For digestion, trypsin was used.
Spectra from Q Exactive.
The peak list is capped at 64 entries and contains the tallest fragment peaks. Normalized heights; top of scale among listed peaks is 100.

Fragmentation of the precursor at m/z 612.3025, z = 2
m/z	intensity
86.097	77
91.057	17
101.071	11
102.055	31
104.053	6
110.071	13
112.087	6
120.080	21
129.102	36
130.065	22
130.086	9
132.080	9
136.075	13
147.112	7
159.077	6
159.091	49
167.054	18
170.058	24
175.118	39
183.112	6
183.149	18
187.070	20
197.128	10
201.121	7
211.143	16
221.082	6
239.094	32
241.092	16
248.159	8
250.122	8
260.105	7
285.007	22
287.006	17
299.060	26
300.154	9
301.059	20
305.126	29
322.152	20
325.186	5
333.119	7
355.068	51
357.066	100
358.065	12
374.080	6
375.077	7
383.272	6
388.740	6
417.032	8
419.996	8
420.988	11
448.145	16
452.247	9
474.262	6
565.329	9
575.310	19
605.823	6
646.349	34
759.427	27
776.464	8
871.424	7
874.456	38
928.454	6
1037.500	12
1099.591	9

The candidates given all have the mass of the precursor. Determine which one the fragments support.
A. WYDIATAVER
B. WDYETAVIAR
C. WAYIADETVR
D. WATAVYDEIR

Choice A (WYDIATAVER).

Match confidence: confident
Peaks accounted for:
  86.097 imm(L/I)
  159.091 imm(W)
  175.118 y1
  874.456 y8
  646.349 y6
  102.055 imm(E)
  759.427 y7
  322.152 a2
  575.310 y5
  136.075 imm(Y)
  1037.500 y9
  300.154 internal-DIA
  474.262 y4
  112.087 imm(R-17)